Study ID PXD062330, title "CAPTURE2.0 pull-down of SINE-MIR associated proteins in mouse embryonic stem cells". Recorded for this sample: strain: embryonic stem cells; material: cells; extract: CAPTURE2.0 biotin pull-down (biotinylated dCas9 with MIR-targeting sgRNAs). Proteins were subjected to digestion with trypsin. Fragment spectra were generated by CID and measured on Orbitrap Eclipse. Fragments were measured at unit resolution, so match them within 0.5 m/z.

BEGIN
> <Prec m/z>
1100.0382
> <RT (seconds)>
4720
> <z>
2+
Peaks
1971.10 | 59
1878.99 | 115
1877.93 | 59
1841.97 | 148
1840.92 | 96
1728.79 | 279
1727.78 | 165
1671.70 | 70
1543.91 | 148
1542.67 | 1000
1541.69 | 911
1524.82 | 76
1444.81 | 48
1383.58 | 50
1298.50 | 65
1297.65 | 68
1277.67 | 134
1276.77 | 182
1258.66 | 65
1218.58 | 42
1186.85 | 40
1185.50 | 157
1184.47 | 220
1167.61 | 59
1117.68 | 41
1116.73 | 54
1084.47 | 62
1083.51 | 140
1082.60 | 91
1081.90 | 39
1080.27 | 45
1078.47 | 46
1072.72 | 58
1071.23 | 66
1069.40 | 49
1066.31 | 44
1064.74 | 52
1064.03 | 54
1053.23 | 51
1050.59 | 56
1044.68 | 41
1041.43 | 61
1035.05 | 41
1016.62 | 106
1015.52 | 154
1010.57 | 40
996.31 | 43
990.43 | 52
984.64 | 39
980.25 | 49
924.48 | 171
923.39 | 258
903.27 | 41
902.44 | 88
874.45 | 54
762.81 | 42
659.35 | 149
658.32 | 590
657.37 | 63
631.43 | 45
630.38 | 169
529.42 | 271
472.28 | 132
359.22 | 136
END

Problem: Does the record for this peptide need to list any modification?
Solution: Yes, it bears a TMT 6/10/11-plex tag on the N-terminus and carbamidomethylation on C9.

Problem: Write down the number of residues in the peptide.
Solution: The peptide is 16 residues long.

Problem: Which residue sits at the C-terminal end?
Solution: Arginine, R.

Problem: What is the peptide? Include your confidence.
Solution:
  [+229.1629]-ELGEPFLTC[+57.0215]PNFNEFR, probability 99%

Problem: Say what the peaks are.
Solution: y12+ isotope 1542.67; y12+ 1541.69; b4+ 658.32; b3+ 529.42; y7+ 923.39; y9+ 1184.47; b9+ 1276.77; y7+ isotope 924.48; a4+ 630.38; y14+ 1727.78; y9+ isotope 1185.50; b7+ 1015.52; b4+ isotope 659.35; y8+ 1083.51; b1+ 359.22; b9+ isotope 1277.67; b2+ 472.28; b7+ isotope 1016.62; y15+ 1840.92; b6+ 902.44; y12-NH3+ 1524.82; y10+ 1297.65; y10+ isotope 1298.50; b9-H2O+ 1258.66; y8+ isotope 1084.47; y9-NH3+ 1167.61; b14+ 1877.93; b8+ 1116.73; a6+ 874.45; b8+ isotope 1117.68; b6+ isotope 903.27